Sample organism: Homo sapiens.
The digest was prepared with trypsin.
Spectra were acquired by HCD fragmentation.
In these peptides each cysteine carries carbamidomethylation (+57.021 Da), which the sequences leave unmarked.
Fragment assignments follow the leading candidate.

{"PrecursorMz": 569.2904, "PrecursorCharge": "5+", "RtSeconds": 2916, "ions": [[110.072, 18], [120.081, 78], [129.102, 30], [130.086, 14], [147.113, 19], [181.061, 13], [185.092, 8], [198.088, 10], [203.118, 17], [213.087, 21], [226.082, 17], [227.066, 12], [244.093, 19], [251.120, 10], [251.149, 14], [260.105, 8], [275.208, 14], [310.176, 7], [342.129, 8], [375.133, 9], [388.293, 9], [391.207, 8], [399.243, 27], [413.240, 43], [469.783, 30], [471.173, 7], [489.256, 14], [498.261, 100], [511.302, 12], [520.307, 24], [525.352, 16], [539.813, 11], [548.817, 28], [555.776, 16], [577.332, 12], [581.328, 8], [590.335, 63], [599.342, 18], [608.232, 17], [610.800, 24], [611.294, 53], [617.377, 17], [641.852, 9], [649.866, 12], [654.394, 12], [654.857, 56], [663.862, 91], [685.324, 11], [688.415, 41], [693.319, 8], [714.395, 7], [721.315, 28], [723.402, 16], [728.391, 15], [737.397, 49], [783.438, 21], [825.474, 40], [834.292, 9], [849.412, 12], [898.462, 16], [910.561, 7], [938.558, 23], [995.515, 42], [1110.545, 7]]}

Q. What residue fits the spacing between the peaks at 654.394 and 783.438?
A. The interval measures 129.044 and matches glutamate (E), residue mass 129.043.

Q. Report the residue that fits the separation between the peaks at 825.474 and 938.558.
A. Between the peaks lies a gap of 113.084, matching leucine or isoleucine (L/I), for which the residue mass is 113.084.

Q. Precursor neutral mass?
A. By the relation M = (m/z − 1.00728) × 5, M is 2841.416 Da.

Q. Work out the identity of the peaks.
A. 147.11 (y1); 275.21 (y2); 388.29 (y3); 525.35 (y4); 654.39 (y5); 783.44 (y6); 898.46 (y7); 995.52 (y8); 498.26 (y8++); 1110.55 (y9); 555.78 (y9++); 685.32 (y11++); 391.21 (b3); 617.38 (b5); 688.42 (b6); 825.47 (b7); 413.24 (b7++); 938.56 (b8); 469.78 (b8++); 520.31 (b9++); 548.82 (b10++); 599.34 (b11++); 663.86 (b12++); 737.40 (b13++); 129.10 (y1-H2O); 130.09 (y1-NH3); 489.26 (y8-H2O++); 610.80 (y10-H2O++); 611.29 (y10-NH3++); 511.30 (b9-H2O++); 539.81 (b10-H2O++); 590.34 (b11-H2O++); 654.86 (b12-H2O++); 728.39 (b13-H2O++); 910.56 (a8); 185.09 (internal-DP-CO); 213.09 (internal-DP); 244.09 (internal-QD); 251.15 (internal-HL); 260.11 (internal-MQ); 342.13 (internal-PDE); 375.13 (internal-MQD); 471.17 (internal-PDEE); 608.23 (internal-PDEEH); 721.32 (internal-PDEEHL); 110.07 (immonium H); 120.08 (immonium F)

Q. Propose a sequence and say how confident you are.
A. SFRILAHLTGTEFMQDPDEEHLKK (high, 99%)

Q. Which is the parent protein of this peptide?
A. PDZ and LIM domain protein 7 (PDLIM7, Q9NR12), residues 166 to 189.

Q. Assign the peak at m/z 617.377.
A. The ion observed at m/z 617.377 is b5. It represents the first 5 residues (SFRIL), charge 1+.

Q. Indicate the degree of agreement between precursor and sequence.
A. That is an error of +1.3 ppm, since the calculated m/z is 569.2897.

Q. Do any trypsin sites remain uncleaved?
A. Missed cleavages: 2; C-terminal to R3 and K23.